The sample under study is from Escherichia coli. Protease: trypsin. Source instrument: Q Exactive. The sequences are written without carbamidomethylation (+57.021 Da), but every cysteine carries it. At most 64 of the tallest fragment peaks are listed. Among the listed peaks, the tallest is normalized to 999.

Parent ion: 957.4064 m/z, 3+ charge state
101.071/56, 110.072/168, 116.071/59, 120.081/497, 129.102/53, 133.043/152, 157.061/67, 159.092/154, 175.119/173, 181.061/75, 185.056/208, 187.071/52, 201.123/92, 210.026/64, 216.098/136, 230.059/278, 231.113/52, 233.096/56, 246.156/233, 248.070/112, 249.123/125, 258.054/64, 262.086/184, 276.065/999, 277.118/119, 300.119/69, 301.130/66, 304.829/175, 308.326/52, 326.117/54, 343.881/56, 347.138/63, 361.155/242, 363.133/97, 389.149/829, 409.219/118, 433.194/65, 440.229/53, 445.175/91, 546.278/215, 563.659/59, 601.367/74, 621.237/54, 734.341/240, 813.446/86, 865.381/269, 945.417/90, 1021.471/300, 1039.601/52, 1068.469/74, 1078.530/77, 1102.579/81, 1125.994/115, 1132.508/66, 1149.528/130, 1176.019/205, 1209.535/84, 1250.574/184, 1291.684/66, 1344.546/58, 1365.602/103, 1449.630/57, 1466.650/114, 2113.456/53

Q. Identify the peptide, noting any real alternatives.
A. CDLMTNM(ox)VFEFTDTQGVMGMHYAR (near certain, 99%)

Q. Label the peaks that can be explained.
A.
mz,ion
101.071,imm. Q
110.072,imm. H
120.081,imm. F
133.043,a1
175.119,y1
216.098,int TN
231.113,int FT-H2O
233.096,int MT
246.156,y2
248.070,a2
249.123,int FT
258.054,b2-H2O
262.086,int NM(ox)
276.065,b2
277.118,int FE
301.130,int HY
347.138,int MTN
361.155,a3
363.133,int TNM(ox)
389.149,b3
409.219,y3
433.194,y7(2+)
546.278,y4
621.237,b5
734.341,y6
865.381,y7
945.417,y16(2+)
1021.471,y9
1068.469,y18(2+)
1132.508,y10-NH3
1149.528,y10
1176.019,y20(2+)
1250.574,y11
1365.602,y12
1449.630,y13-NH3
1466.650,y13